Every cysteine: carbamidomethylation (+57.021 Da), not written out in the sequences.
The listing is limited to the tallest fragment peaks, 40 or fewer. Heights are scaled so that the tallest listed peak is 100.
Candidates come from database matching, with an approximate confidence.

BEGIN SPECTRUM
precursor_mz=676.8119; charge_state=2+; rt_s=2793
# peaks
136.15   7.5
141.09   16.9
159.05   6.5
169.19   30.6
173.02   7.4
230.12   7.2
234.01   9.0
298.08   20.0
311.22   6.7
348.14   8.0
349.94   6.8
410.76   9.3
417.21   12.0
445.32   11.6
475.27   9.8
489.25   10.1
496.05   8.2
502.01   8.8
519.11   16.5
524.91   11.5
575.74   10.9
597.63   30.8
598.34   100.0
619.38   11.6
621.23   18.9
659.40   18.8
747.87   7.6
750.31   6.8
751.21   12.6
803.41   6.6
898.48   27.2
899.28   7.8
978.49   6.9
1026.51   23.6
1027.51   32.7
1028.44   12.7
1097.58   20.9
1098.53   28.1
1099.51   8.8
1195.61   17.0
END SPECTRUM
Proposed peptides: {"SAPAEFECINSK": "near certain"}
Modifications: only the fixed ones
Monoisotopic mass: 1351.6078 Da
Precursor error: +1.1 ppm
Share of listed intensity explained: 22%
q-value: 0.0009
Protein match: Copine-3 (cpne3, F1Q9D2)
Measured neutral mass: 1351.609 Da
Order taken from the database: S1-A2, E5-F6, C8-I9, S11-K12
Annotated peaks: 597.63 -> y10^2+, 1026.51 -> y8, 1097.58 -> y9, 621.23 -> y5, 141.09 -> b2-18, 234.01 -> y2, 348.14 -> y3, 750.31 -> y6, 159.05 -> b2

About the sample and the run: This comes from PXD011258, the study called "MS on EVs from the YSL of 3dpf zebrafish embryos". Organism(s): Danio rerio. Recorded for this sample: material: extracellular vesicles. Peptides were produced with trypsin as the protease. How were the spectra acquired? On LTQ Orbitrap, using HCD. Expect fragment mass errors of up to 0.5 m/z.